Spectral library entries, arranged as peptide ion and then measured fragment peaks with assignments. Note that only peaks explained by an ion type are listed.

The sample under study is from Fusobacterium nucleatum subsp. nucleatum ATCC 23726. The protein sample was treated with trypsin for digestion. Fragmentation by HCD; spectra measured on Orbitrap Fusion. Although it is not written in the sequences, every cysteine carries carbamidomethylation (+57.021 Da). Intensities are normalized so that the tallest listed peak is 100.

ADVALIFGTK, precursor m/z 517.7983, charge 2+
#1 m/z=120.081, relInt=28, label=imm F
#2 m/z=129.102, relInt=32, label=y1-H2O+
#3 m/z=130.086, relInt=10, label=y1-NH3+
#4 m/z=143.118, relInt=21, label=int(VA-CO)
#5 m/z=147.113, relInt=23, label=y1+
#6 m/z=157.134, relInt=9, label=int(AL-CO)
#7 m/z=159.077, relInt=30, label=a2+
#8 m/z=171.113, relInt=20, label=int(VA)
#9 m/z=185.129, relInt=16, label=int(AL)
#10 m/z=187.072, relInt=39, label=b2+
#11 m/z=187.108, relInt=19, label=int(DV-CO)
#12 m/z=199.181, relInt=14, label=int(LI-CO)
#13 m/z=215.103, relInt=7, label=int(DV)
#14 m/z=227.176, relInt=10, label=int(LI)
#15 m/z=230.150, relInt=8, label=y2-H2O+
#16 m/z=233.165, relInt=7, label=int(IF-CO)
#17 m/z=248.161, relInt=22, label=y2+
#18 m/z=258.145, relInt=8, label=a3+
#19 m/z=261.160, relInt=7, label=int(IF)
#20 m/z=284.198, relInt=21, label=int(VAL)
#21 m/z=286.140, relInt=46, label=b3+
#22 m/z=287.172, relInt=9, label=y3-H2O+
#23 m/z=298.213, relInt=15, label=int(ALI)
#24 m/z=305.183, relInt=54, label=y3+
#25 m/z=306.145, relInt=7, label=int(FGT)
#26 m/z=318.182, relInt=6, label=int(IFG)
#27 m/z=357.178, relInt=12, label=b4+
#28 m/z=434.240, relInt=13, label=y4-H2O+
#29 m/z=452.251, relInt=100, label=y4+
#30 m/z=547.325, relInt=7, label=y5-H2O+
#31 m/z=565.335, relInt=49, label=y5+
#32 m/z=678.420, relInt=57, label=y6+
#33 m/z=731.447, relInt=6, label=y7-H2O+
#34 m/z=749.456, relInt=76, label=y7+
#35 m/z=848.525, relInt=17, label=y8+
Confidence: 99%